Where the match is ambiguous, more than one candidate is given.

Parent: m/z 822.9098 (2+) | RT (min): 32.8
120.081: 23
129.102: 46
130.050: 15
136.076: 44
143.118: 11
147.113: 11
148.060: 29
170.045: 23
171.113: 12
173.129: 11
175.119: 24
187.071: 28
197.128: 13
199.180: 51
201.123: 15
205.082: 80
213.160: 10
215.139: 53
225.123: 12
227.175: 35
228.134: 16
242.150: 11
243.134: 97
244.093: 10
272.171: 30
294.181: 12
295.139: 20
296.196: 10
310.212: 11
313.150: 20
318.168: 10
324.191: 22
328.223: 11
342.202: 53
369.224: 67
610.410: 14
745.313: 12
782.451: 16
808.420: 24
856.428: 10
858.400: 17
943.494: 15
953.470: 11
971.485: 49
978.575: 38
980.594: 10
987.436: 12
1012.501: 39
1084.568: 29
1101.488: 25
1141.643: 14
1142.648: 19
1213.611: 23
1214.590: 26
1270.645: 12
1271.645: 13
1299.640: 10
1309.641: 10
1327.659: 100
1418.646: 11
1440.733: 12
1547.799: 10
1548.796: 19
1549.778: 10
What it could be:
  ILTVEDHYIEGGIGE (firm, 99%)
Modifications: none | Formula: C73H113N17O26 | Explained intensity: 40% | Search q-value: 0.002 | Measured neutral mass: 1643.805 Da
Peak identities: {"y1-H2O": 130.050, "Imm-Y": 136.076, "y1": 148.060, "y2-H2O": 187.071, "a2": 199.180, "y2": 205.082, "b2": 227.175, "internal-GGI": 228.134, "internal-EGG": 244.093, "b3-H2O": 310.212, "y3": 318.168, "b3": 328.223, "b7": 808.420, "a8": 943.494, "b8-H2O": 953.470, "b8": 971.485, "b9": 1084.568, "b10": 1213.611, "b12-H2O": 1309.641, "b12": 1327.659, "y13": 1418.646, "b13": 1440.733}

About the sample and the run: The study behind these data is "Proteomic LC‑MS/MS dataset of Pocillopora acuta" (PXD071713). Source organism: Pocillopora acuta. Pools of 10 larvae extracted with TFA and neutralised with Tris, reduced (TCEP), alkylated (chloroacetamide), trypsin-digested and C18-desalted. NanoLC on CSH C18 with a 45 min gradient, Q Exactive HF, positive ESI, Top20 DDA. Recorded for this sample: material: whole larvae (pool of 10); time: planula larva. The sample was digested using trypsin. Note that the data were acquired on Q Exactive HF with HCD fragmentation.